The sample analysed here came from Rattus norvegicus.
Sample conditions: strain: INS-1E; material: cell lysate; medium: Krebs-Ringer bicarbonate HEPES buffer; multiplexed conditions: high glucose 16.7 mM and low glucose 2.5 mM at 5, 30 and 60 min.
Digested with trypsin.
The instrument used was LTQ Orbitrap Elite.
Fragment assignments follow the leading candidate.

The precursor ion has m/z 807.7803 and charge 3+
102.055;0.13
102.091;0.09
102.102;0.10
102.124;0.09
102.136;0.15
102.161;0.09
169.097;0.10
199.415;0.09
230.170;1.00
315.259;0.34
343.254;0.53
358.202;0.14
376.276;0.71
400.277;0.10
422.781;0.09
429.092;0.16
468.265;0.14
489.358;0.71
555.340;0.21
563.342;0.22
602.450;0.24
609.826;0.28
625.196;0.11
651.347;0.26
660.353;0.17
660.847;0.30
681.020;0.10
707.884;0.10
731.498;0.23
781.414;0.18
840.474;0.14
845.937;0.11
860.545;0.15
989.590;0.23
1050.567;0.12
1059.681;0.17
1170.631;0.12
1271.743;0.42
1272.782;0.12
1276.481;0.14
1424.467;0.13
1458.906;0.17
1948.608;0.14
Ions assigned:
y_1 +K[TMT6plex] 376.28
y_2 +I 489.36
y_3 +L 602.45
y_4 +E 731.50
y_5 +E 860.55
y_6 +E 989.59
b_4(2+) 358.20
b_7 +TFS 1050.57
b_9(2+) +PA 609.83
b_10(2+) +T 660.35
b_12(2+) +IE 781.41
b_13(2+) +E 845.94
b_10-H2O(2+) 651.35
b_11-H2O(2+) 707.88
E immonium 102.06
Matches: {"[TMT6plex]-DRDVTFSPATIEEELIK[TMT6plex]": 0.99}
Formula: C102[13C]8H179N23[15N]2O35 | Calculated mass: 2420.3205 Da | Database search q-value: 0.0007 | Observed mass: 2420.319 Da | Order not fixed by the main ion series: D1-V4, T5-S7, P8-A9